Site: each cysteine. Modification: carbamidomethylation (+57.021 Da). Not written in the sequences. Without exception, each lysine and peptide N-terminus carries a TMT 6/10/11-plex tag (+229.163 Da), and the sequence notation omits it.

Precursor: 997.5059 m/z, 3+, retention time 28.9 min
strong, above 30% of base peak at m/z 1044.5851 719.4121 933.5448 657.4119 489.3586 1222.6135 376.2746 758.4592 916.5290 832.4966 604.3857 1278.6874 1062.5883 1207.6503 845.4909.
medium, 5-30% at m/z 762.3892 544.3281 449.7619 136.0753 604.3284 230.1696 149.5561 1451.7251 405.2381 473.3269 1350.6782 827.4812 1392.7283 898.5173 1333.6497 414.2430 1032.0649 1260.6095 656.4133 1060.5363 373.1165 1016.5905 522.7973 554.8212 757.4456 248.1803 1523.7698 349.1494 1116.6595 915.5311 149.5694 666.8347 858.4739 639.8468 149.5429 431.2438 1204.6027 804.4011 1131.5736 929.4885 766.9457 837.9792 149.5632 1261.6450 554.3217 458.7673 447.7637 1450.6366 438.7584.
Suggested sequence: NSLLTSAQYANM(+15.99)TQCETIDDLK (0.90)
PTMs: oxidation on M12 | Molecular formula: C120[13C]8H210N30[15N]2O45S2 | Precursor error: +6.0 ppm | Intensity explained: 73% | Backbone bonds with an ion: 20 of 21 | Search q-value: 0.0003 | From protein: V-type proton ATPase subunit (CTHT_0006530, G0RYF7) | Organism: Chaetomium thermophilum | Stretches of unproven order: N1-S2
Identified fragments:
mz,ion
136.0753,immonium Y
230.1696,intact tag
349.1494,int YAN
376.2746,y1
431.2438,b2
458.7673,y6-NH3 2+
489.3586,y2
544.3281,b3
604.3857,y3
657.4119,b4
666.8347,y9-H2O 2+
719.4121,y4
758.4592,b5
827.4812,b6-H2O
832.4966,y5
845.4909,b6
898.5173,b7-H2O
915.5311,y6-H2O
916.5290,b7
933.5448,y6
1016.5905,a8
1044.5851,b8
1062.5883,y7
1204.6027,y8-H2O
1207.6503,b9
1222.6135,y8
1278.6874,b10
1333.6497,y9-NH3
1350.6782,y9
1392.7283,b11
1451.7251,y10

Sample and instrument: Sample from Thermochaetoides thermophila. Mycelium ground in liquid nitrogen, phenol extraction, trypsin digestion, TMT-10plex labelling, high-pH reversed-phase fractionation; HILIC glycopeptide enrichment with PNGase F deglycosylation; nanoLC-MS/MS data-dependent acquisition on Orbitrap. Digestion enzyme: trypsin. Fragment spectra were generated by HCD and measured on Q Exactive Plus.